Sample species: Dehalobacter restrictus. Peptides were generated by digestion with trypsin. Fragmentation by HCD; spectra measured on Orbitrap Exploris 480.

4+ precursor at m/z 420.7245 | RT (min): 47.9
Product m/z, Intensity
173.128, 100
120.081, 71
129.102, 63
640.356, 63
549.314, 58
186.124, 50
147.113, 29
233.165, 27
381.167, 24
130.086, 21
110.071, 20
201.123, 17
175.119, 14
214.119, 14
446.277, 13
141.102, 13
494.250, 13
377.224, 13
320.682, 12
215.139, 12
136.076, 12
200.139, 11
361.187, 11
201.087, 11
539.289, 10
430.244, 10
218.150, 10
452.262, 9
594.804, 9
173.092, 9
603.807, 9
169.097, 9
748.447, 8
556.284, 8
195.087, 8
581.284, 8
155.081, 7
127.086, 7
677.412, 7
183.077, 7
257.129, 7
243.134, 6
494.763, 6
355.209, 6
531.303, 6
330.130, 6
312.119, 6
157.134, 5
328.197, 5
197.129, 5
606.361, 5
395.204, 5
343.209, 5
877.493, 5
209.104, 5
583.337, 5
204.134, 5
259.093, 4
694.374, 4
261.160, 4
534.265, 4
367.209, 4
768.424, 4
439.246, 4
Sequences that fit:
- NVFIEAEEAKPPHAK	99%
PTMs: none; Elemental formula: C76H118N20O23; Calculated mass: 1678.8679 Da; Error: +0.6 ppm; Share of listed intensity explained: 58%; Backbone bonds with an ion: 12 of 14; Protein match: Beta-ketoacyl-[acyl-carrier-protein] synthase III (fabH, A0A857DMB1); Residues: 197-211; Species: Dehalobacter restrictus; Precursor neutral mass: 1678.869 Da
Explained peaks: 147.113 is y1, 218.150 is y2, 355.209 is y3, 452.262 is y4, 549.314 is y5, 677.412 is y6, 748.447 is y7, 877.493 is y8, 439.246 is y8++, 539.289 is y10++, 603.807 is y11++, 214.119 is b2, 361.187 is b3, 129.102 is y1-H2O, 130.086 is y1-NH3, 200.139 is y2-H2O, 201.123 is y2-NH3, 430.244 is y8-H2O++, 494.763 is y9-H2O++, 594.804 is y11-H2O++, 186.124 is a2, 173.092 is int EA-CO, 183.077 is int EA-H2O, 201.087 is int EA, 209.104 is int HA, 215.139 is int IE-CO, 233.165 is int FI-CO, 243.134 is int IE, 259.093 is int EE, 261.160 is int FI, 312.119 is int EAE-H2O, 330.130 is int EAE, 110.071 is H immonium, 120.081 is F immonium